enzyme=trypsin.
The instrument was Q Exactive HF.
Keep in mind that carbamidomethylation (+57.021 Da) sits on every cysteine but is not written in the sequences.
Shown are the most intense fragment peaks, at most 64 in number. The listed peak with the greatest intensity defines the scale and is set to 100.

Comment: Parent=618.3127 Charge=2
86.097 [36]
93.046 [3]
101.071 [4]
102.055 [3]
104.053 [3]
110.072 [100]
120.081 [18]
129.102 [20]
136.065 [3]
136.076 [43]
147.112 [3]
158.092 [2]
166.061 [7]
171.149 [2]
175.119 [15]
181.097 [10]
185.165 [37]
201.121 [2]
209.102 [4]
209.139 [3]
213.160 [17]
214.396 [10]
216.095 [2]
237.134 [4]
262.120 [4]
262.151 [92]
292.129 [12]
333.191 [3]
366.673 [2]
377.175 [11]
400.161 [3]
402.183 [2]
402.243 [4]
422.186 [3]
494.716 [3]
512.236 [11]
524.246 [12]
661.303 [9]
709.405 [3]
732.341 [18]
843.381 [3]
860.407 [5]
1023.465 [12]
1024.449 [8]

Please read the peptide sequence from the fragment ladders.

The precursor is at m/z 618.3127, its charge is 2+, and its neutral mass is 1234.611 Da.

For the y series, read from the C-terminus and start from water plus a proton (19.018):
y1 175.119: +156.101 = R
y2 262.151: +87.032 = S
y3 377.175: +115.024 = perhaps D
y4 524.246: +147.071 = F
y5 661.303: +137.057 = H
y6 732.341: +71.038 = A
y7 860.407: +128.066 = Q
y8 1023.465: +163.058 = Y
Remaining mass between the last y ion and MH+: 212.15 = a gap consistent with L/I + V

Combined: (212.15 Da)YQAHF(115.024 Da)SR. These steps give only the mass of each gap.

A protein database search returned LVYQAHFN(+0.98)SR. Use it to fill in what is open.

- LV: calculated 212.152, observed 212.15
- N(+0.98): calculated 115.027, observed 115.024
Calculated mass 1234.609 Da; observed 1234.611 Da.

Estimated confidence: 99%
Interpreted peaks: 110.072 is Imm-H; 262.151 is y2; 136.076 is Imm-Y; 185.165 is a2; 86.097 is Imm-L/I; 120.081 is Imm-F; 732.341 is y6; 213.160 is b2; 175.119 is y1; 292.129 is internal YQ; 1023.465 is y8; 524.246 is y4; 512.236 is y8^2; 377.175 is y3; 661.303 is y5; 860.407 is y7; 101.071 is Imm-Q; 209.102 is internal AH; 422.186 is y7-NH3^2; 843.381 is y7-NH3; 400.161 is internal HFN(+0.98); 158.092 is y1-NH3; 366.673 is y6^2